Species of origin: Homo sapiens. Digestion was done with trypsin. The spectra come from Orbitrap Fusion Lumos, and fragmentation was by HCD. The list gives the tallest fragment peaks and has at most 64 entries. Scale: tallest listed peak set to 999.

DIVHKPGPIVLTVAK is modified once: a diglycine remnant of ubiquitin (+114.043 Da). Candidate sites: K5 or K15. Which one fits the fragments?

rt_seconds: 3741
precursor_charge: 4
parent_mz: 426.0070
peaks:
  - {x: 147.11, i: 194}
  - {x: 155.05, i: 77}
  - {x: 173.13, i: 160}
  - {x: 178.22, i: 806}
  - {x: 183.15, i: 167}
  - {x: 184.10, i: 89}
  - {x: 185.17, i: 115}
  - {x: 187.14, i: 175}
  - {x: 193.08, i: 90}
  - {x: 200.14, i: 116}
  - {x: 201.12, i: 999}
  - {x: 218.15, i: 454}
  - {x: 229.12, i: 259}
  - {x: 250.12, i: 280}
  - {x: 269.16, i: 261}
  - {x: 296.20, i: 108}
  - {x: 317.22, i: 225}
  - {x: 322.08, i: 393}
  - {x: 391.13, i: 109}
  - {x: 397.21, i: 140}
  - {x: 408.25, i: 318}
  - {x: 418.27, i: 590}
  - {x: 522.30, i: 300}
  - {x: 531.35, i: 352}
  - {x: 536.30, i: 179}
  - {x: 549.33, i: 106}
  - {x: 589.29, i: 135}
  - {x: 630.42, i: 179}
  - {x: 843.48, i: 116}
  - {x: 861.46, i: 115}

It is K5, and not K15, that fits y_2 at 218.15, y_4 at 418.27 and y_5 at 531.35. The modification sits at K5, so the peptide is DIVHK(+114.04)PGPIVLTVAK.

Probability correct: 99%
Fragment assignments:
147.11	y_1
218.15	y_2
317.22	y_3
418.27	y_4
531.35	y_5
630.42	y_6
229.12	b_2
861.46	b_7
536.30	b_9++
200.14	y_2-H2O
201.12	a_2